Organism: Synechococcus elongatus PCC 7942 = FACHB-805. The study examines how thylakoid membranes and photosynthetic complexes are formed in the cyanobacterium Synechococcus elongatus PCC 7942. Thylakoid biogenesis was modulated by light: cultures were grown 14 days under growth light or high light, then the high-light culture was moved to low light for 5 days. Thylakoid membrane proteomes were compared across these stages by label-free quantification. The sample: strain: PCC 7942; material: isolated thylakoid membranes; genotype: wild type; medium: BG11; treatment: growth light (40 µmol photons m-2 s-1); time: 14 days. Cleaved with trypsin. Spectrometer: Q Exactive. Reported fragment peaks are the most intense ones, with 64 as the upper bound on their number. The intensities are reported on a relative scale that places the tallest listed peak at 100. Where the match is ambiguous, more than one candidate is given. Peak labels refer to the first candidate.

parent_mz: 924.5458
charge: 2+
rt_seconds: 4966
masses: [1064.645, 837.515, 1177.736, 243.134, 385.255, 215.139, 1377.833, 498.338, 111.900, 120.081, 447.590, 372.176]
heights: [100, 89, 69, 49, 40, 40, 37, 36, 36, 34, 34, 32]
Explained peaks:
385.255 y3
498.338 y4
837.515 y7
1064.645 y10
1177.736 y11
1377.833 y13
243.134 b2
372.176 b3
215.139 a2
Match: ELEVSLLGGIPLEIPLR (99%)
Elemental formula: C85H146N20O25
Mass error: +0.1 ppm
Explained intensity: 83%
Bonds covered: 8 of 16
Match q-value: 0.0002
Observed mass: 1847.077 Da